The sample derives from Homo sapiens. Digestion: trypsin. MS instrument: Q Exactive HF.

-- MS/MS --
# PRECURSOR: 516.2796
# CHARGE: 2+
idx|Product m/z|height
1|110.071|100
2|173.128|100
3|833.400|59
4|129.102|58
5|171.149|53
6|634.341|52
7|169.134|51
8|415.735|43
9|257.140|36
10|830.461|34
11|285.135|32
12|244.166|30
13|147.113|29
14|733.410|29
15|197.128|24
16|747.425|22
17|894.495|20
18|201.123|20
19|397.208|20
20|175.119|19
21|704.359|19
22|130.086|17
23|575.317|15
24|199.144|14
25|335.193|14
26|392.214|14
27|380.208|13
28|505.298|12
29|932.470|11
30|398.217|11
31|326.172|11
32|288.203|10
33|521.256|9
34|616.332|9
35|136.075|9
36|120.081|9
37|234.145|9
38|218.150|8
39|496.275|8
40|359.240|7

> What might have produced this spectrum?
{"HFLIESSAK": "99%"}

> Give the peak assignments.
147.113 = y1 | 218.150 = y2 | 392.214 = y4 | 521.256 = y5 | 634.341 = y6 | 747.425 = y7 | 894.495 = y8 | 285.135 = b2 | 398.217 = b3 | 129.102 = y1-H2O | 130.086 = y1-NH3 | 201.123 = y2-NH3 | 616.332 = y6-H2O | 380.208 = b3-H2O | 257.140 = a2 | 110.071 = immonium H | 120.081 = immonium F

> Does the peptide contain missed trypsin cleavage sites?
Missed cleavages: none.

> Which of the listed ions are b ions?
b2 and b3.